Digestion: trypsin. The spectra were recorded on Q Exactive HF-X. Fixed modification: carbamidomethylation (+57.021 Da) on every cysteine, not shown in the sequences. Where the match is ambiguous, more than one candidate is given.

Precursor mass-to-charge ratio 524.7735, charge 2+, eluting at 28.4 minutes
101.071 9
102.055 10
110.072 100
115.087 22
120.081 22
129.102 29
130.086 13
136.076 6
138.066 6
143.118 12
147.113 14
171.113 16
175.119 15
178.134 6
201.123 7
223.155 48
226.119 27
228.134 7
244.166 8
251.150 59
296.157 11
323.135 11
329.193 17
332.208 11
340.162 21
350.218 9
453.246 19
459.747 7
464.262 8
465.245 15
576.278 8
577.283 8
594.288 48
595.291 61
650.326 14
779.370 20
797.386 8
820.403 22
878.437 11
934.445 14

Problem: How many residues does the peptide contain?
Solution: The peptide is 10 residues long.

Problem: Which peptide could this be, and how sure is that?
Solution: VAVEADAFAR, high, 99%

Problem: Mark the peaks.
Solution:
120.08: immonium F
779.37: y7
171.11: b2
175.12: y1
650.33: y6
143.12: a2
878.44: y8
102.06: immonium E
464.26: y4

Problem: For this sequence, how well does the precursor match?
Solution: The theoretical value, m/z 524.7747, yields a relative error of -2.3 ppm.

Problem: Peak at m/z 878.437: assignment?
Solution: The signal at m/z 878.437 is annotated y8: the last 8 residues (VEADAFAR), charge 1+.

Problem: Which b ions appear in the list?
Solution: b2.

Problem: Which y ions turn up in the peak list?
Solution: y1, y4, y6, y7 and y8.